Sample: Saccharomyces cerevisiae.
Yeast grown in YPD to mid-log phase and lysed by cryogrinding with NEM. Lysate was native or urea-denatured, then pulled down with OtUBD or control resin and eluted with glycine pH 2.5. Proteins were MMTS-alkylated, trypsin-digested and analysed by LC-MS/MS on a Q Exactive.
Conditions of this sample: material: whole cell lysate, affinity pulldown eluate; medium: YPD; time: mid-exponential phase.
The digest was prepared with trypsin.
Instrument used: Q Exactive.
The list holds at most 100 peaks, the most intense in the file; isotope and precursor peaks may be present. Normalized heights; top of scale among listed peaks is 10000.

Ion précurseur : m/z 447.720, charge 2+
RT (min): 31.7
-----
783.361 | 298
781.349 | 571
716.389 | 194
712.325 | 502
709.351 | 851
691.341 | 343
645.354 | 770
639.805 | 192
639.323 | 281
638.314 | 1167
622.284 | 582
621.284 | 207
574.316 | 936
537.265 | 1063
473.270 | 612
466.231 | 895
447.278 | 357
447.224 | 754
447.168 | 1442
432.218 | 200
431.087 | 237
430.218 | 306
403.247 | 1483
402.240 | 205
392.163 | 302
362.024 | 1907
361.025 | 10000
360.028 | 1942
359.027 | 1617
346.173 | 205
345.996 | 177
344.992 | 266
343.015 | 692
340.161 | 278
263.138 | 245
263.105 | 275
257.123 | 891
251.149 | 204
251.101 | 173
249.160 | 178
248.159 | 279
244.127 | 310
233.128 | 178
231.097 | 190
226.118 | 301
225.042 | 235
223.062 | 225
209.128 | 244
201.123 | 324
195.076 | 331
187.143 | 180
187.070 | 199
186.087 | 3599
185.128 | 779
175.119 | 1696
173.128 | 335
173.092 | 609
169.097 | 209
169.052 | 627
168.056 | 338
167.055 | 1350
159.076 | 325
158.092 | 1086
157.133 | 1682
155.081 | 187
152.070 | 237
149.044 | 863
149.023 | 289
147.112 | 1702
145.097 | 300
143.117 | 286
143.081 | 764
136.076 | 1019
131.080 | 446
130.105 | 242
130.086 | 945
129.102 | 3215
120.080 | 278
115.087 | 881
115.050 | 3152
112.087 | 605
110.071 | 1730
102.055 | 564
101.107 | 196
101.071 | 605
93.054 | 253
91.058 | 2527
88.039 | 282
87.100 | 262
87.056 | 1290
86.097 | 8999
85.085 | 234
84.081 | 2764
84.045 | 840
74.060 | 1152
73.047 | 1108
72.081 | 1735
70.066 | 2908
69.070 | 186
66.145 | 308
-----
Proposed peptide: (+43.01)-AAATAAM(+15.99)TK
Match probability: 80%
Alternatives: none
Explained peaks:
m/z 147.112: y1
m/z 248.159: y2
m/z 466.231: y4
m/z 537.265: y5
m/z 638.314: y6
m/z 709.351: y7
m/z 115.050: b1
m/z 186.087: b2
m/z 257.123: b3
m/z 129.102: y1-H2O
m/z 130.086: y1-NH3
m/z 473.270: y5-CH4SO
m/z 574.316: y6-CH4SO
m/z 621.284: y6-NH3
m/z 645.354: y7-CH4SO
m/z 691.341: y7-H2O
m/z 346.173: y7-H2O++
m/z 716.389: y8-CH4SO
m/z 340.161: b4-H2O
m/z 87.056: a1
m/z 158.092: a2
m/z 226.118: internal-AAT-H2O
m/z 244.127: internal-AAT
m/z 74.060: T immonium
m/z 84.081: K-NH3 immonium
m/z 101.107: K immonium
m/z 85.085: K-NH3 immonium isotope
m/z 130.105: y1-H2O isotope
m/z 639.323: y6 isotope